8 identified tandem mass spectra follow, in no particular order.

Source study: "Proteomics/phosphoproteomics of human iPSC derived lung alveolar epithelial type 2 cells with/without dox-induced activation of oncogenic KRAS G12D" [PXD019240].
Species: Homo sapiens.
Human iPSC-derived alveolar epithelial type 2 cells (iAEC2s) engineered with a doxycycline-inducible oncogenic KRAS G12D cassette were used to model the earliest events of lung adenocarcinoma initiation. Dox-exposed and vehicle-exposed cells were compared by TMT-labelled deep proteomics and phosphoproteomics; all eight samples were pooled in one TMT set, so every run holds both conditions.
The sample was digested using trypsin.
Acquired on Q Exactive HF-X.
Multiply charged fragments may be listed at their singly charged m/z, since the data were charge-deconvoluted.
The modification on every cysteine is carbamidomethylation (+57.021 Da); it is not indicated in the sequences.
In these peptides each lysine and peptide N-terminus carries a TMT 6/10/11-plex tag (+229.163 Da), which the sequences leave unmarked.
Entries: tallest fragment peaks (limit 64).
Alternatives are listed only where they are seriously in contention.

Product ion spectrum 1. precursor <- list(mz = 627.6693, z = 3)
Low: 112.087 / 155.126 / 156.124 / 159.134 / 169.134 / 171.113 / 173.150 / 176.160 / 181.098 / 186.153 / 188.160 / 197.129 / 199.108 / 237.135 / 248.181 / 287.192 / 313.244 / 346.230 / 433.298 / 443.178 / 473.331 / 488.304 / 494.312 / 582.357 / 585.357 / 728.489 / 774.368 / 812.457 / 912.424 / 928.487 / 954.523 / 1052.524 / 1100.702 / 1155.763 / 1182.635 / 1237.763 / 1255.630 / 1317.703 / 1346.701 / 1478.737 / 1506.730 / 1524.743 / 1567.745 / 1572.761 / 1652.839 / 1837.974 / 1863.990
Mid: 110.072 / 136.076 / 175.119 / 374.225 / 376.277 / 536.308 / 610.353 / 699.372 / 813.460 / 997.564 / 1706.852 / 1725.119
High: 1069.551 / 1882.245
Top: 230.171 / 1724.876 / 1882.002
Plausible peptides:
#1 GSPRPTEDLYCK: high
Modifications: only the fixed ones; Theoretical neutral mass: 1879.9868 Da
Fragment ions: tag ion (230.171) | b8 (1069.551) | b4-NH3 (610.353) | y2 (536.308) | y1 (376.277) | b2 (374.225) | y3 (699.372) | imm(Y) (136.076) | b8-NH3 (1052.524) | int(PTED) (443.178) | y4 (812.457) | b9 (1182.635) | a2 (346.230) | b1 (287.192) | imm(R-NH3) (112.087) | b7 (954.523)

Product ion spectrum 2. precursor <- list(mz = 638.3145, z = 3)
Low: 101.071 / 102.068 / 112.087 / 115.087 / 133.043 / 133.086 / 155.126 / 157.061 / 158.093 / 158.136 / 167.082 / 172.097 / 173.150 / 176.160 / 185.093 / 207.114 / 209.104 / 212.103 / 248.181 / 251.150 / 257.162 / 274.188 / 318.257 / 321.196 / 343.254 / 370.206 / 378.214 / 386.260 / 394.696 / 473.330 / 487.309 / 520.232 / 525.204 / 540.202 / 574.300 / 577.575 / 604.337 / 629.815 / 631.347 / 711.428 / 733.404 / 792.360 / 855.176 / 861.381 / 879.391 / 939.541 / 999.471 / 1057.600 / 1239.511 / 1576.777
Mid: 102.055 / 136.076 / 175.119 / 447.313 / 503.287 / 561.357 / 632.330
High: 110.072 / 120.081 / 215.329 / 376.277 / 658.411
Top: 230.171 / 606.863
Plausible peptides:
#1 LCECSFNDPNAK: high
Modifications: only the fixed ones; Theoretical neutral mass: 1911.9225 Da
Fragment ions: tag ion (230.171) | imm(F) (120.081) | y4 (658.411) | y1 (376.277) | y2 (447.313) | y3 (561.357) | imm(E) (102.055) | b3 (632.330) | b2 (503.287) | b5 (879.391) | b1 (343.254) | imm(C(cam)) (133.043) | a3 (604.337) | y4-NH3^2 (321.196) | b4 (792.360) | b5-H2O (861.381) | y5-H2O^2 (378.214)

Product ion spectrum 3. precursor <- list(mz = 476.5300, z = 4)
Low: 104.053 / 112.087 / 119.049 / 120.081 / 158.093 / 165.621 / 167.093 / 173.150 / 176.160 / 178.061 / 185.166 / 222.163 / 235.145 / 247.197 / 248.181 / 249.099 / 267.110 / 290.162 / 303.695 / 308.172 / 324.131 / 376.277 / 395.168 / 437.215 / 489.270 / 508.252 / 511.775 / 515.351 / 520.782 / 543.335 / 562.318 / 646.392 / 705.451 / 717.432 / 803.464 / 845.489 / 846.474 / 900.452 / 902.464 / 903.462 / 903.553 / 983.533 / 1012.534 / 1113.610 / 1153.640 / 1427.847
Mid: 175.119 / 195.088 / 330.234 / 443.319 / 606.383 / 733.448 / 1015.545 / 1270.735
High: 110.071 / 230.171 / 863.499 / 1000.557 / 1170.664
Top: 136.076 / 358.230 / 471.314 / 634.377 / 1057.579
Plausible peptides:
#1 QLYVLGHEAMKR: high
Modifications: only the fixed ones; Theoretical neutral mass: 1902.0915 Da
Fragment ions: b2 (471.314) | imm(Y) (136.076) | b1 (358.230) | y7 (1057.579) | b3 (634.377) | y8 (1170.664) | y6 (1000.557) | imm(H) (110.071) | tag ion (230.171) | y5 (863.499) | b4 (733.448) | y1 (175.119) | a2 (443.319) | int(GH) (195.088) | a1 (330.234) | a3 (606.383) | int(GH-CO) (167.093) | int(GHE) (324.131) | y6-NH3 (983.533) | y5-NH3 (846.474) | y4-NH3 (717.432) | int(LGH) (308.172) | y8-NH3 (1153.640) | int(HE) (267.110) | a4 (705.451) | y2-NH3 (515.351) | int(LGHE) (437.215) | y3-NH3 (646.392) | int(GHEA) (395.168) | imm(R-NH3) (112.087) | y7-NH3^2 (520.782) | y1-NH3 (158.093) | imm(M) (104.053) | y5-H2O (845.489) | b6 (903.553) | int(HE-H2O) (249.099)

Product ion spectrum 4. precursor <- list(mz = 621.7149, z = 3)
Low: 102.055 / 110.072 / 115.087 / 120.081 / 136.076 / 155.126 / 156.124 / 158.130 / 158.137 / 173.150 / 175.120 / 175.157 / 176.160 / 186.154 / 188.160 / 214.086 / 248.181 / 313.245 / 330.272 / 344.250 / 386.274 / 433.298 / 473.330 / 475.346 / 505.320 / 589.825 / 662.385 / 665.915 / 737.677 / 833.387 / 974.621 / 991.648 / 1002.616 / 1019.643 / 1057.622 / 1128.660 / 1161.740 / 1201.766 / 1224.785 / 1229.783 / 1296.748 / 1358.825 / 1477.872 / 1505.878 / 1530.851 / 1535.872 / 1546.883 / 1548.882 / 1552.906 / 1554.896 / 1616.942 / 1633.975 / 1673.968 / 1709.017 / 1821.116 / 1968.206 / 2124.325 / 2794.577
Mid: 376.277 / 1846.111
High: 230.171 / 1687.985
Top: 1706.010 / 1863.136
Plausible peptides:
#1 RFEKPLEEK: fairly high
Modifications: only the fixed ones; Theoretical neutral mass: 1862.1234 Da
Fragment ions: parent (1863.136) | tag ion (230.171) | y1 (376.277) | y8 (1477.872) | y2 (505.320) | y6 (1201.766) | b3 (662.385) | b7 (1358.825) | b1 (386.274) | b4 (1019.643) | b4-NH3 (1002.616) | a4 (991.648) | imm(F) (120.081) | imm(E) (102.055) | b6 (1229.783)

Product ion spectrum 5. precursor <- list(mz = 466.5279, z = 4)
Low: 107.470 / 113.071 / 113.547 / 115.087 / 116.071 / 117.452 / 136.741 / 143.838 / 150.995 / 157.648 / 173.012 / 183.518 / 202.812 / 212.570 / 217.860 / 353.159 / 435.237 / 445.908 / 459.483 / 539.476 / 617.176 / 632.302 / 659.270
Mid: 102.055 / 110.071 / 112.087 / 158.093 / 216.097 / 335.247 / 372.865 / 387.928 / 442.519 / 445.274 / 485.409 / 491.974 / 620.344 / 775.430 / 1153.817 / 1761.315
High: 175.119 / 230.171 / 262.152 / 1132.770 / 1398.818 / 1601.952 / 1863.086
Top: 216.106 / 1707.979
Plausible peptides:
#1 KKSEAPSGESR: fairly high
Modifications: only the fixed ones; Theoretical neutral mass: 1862.0830 Da
Fragment ions: y1 (175.119) | tag ion (230.171) | parent (1863.086) | y2 (262.152) | b9 (1601.952) | y1-NH3 (158.093) | imm(E) (102.055) | y4-NH3^2 (216.097) | imm(R-NH3) (112.087) | y6 (632.302)

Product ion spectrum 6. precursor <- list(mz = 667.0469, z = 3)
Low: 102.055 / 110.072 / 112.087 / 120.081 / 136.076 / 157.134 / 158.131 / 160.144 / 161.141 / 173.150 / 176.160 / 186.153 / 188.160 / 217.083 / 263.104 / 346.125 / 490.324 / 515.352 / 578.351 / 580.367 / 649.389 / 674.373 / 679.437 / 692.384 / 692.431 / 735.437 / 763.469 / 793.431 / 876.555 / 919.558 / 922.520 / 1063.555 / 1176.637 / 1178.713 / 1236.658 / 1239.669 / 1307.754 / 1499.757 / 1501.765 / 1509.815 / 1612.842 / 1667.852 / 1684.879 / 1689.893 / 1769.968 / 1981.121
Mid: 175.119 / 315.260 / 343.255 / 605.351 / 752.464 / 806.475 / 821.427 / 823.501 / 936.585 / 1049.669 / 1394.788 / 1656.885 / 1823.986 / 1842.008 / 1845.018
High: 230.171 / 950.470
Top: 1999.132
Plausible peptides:
#1 IFDSEEILAGYKR: high
Modifications: only the fixed ones; Theoretical neutral mass: 1998.1192 Da
Fragment ions: parent (1999.132) | tag ion (230.171) | b6 (950.470) | y10 (1394.788) | y12 (1656.885) | b3 (605.351) | b5 (821.427) | b1 (343.255) | y5 (823.501) | y6 (936.585) | y7 (1049.669) | y1 (175.119) | a1 (315.260) | y4 (752.464) | y5-NH3 (806.475) | imm(E) (102.055) | y8 (1178.713) | b7 (1063.555) | y4-NH3 (735.437) | y11 (1509.815) | b4 (692.384) | y6-NH3 (919.558) | imm(F) (120.081) | b2 (490.324) | a5 (793.431) | int(SEE) (346.125) | y2-NH3 (515.352) | int(SE) (217.083) | y9 (1307.754) | b8 (1176.637) | imm(Y) (136.076) | imm(R-NH3) (112.087) | b4-H2O (674.373) | int(FD) (263.104) | int(AGYK) (649.389) | int(GYK) (578.351)

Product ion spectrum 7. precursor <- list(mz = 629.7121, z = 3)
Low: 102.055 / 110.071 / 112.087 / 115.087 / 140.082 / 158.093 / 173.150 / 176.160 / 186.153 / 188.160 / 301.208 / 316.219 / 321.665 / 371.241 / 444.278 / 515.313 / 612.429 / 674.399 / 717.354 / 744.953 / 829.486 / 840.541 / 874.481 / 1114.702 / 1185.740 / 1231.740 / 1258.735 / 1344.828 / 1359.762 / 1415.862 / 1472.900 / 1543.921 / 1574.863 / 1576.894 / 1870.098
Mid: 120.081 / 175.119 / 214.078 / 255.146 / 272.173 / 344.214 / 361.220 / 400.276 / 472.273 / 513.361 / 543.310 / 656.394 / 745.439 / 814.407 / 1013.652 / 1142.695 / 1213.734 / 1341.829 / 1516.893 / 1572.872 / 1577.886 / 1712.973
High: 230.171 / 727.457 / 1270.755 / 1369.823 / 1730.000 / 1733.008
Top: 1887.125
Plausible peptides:
#1 NQALKEAGVFVPR: high
Modifications: only the fixed ones; Theoretical neutral mass: 1886.1144 Da
Fragment ions: parent (1887.125) | b8 (1270.755) | tag ion (230.171) | b9 (1369.823) | y2-NH3 (255.146) | y1 (175.119) | b10 (1516.893) | a9 (1341.829) | y2 (272.173) | imm(F) (120.081) | y7 (745.439) | b1 (344.214) | b3 (543.310) | b6 (1142.695) | b5 (1013.652) | b2 (472.273) | b7 (1213.734) | b4 (656.394) | y8 (874.481) | y10 (1344.828) | y1-NH3 (158.093) | a6 (1114.702) | y11 (1415.862) | y6 (674.399) | y9 (1231.740) | imm(R-NH3) (112.087) | imm(E) (102.055) | y12 (1543.921) | a1 (316.219) | a2 (444.278) | a3 (515.313) | a7 (1185.740) | y3 (371.241)

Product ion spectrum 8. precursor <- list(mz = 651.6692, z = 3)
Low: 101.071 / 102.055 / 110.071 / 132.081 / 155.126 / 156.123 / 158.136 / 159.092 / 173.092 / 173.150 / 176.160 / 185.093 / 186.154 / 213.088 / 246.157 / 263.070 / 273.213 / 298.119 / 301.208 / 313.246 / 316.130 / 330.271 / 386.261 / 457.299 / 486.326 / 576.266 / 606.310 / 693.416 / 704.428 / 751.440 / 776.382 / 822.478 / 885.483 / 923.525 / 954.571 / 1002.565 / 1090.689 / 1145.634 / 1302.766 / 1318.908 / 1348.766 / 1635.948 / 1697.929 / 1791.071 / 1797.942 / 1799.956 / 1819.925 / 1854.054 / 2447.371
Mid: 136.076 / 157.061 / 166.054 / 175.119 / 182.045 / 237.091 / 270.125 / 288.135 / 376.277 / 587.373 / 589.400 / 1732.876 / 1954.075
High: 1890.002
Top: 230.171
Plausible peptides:
#1 GCEIQGM(ox)LDDKGR: fairly high
Modifications: oxidation on M7; Theoretical neutral mass: 1951.9861 Da
Fragment ions: tag ion (230.171) | y1 (175.119) | y3 (589.400) | y4 (704.428) | b3 (576.266) | imm(Q) (101.071) | imm(E) (102.055)